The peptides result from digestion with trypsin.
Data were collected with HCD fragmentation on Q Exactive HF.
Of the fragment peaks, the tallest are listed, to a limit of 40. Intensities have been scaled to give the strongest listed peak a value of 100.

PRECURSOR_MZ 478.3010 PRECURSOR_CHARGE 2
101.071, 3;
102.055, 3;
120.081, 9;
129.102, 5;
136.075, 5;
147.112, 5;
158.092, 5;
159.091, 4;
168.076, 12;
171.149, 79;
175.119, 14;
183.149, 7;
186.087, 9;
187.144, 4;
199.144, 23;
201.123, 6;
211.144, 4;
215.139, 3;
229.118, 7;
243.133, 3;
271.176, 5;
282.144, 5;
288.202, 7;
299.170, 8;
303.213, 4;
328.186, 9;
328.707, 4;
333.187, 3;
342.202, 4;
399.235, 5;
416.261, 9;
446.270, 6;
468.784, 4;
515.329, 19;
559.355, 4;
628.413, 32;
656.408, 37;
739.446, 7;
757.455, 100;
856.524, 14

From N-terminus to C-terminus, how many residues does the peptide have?
8 residues long.

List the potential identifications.
VVELVQLR [99%]

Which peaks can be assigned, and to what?
101.071 Imm-Q, 102.055 Imm-E, 158.092 y1-NH3, 171.149 a2, 175.119 y1, 199.144 b2, 201.123 internal-VE-CO, 215.139 internal-EL-CO, 229.118 internal-VE, 243.133 internal-EL, 271.176 y2-NH3, 288.202 y2, 328.186 b3, 342.202 internal-VEL, 399.235 y3-NH3, 416.261 y3, 515.329 y4, 628.413 y5, 739.446 y6-H2O, 757.455 y6, 856.524 y7
Apparently also in the isolation window: QGIPLITGR, 2+, precursor 477.79. Ions: 186.087 b2, 299.170 b3, 333.187 y3, 446.270 y4, 559.355 y5, 656.408 y6